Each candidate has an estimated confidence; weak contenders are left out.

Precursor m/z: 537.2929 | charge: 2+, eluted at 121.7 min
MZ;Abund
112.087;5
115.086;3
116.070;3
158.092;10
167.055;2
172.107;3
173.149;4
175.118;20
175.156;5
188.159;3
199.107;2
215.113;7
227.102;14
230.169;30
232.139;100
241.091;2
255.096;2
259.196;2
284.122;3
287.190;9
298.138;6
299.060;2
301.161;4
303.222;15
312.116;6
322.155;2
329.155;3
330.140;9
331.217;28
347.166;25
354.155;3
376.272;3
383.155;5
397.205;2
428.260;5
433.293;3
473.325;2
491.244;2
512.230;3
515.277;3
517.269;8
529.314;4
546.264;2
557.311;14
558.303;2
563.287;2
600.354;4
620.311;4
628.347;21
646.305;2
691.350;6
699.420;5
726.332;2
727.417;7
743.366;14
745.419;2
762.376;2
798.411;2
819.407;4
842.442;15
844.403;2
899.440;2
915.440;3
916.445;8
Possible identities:
1) (tmt)-TPEAVDGR: 99%
Elemental formula: C42[13C]4H77N12[15N]O16; Calculated monoisotopic mass: 1072.5716 Da; Error: -0.3 ppm; Explained intensity: 75%; Cleavages seen: 6 of 7; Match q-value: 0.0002; Precursor neutral mass: 1072.571 Da; Order taken from the database: P2-E3
Fragment matches: y1 +R = 175.118, y2 +G = 232.139, y3 +D = 347.166, y5 +AV = 517.269, y7 +PE = 743.366, b1 +(tmt)-T = 331.217, b3 +PE = 557.311, b4 +A = 628.347, b5 +V = 727.417, b6 +D = 842.442, y1-NH3 = 158.092, y2-NH3 = 215.113, y3-H2O = 329.155, y3-NH3 = 330.140, y7-NH3 = 726.332, a1 = 303.222, a3 = 529.314, a4 = 600.354, a5 = 699.420, int. PE-CO = 199.107, int. PE = 227.102, int. PEA = 298.138, int. PEAV = 397.205, int. PEAVD = 512.230, imm R-NH3 = 112.087, tag ion = 230.169

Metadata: Origin (species): Chlamydomonas reinhardtii. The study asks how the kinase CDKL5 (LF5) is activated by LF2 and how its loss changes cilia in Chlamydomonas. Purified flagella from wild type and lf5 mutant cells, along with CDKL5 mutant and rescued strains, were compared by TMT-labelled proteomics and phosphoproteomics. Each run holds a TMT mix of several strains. The sample: method: TMT 6-plex, Q Exactive Plus. The digesting enzyme was trypsin. Method used for fragmentation: HCD.